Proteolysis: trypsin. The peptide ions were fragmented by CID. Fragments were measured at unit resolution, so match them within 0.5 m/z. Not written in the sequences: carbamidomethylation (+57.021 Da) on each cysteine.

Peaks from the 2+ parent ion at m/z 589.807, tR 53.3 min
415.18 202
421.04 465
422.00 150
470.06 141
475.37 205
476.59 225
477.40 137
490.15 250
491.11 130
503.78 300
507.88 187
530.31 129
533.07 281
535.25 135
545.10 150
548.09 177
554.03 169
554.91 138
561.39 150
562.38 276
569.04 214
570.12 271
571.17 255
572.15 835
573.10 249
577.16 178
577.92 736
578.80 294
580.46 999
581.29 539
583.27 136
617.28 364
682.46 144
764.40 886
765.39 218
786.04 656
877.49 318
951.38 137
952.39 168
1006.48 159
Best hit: ATEIFEEIAR
Confidence: high, 99%
PTMs: none | Formula: C52H83N13O18 | Calculated mass: 1177.5979 Da | Matched intensity: 32% | Backbone bonds with an ion: 4 of 9
Assignments:
617.28: y5
764.40: y6
877.49: y7
1006.48: y8
503.78: y8^2
415.18: b4
562.38: b5
580.46: prec-18^2
765.39: y6 13C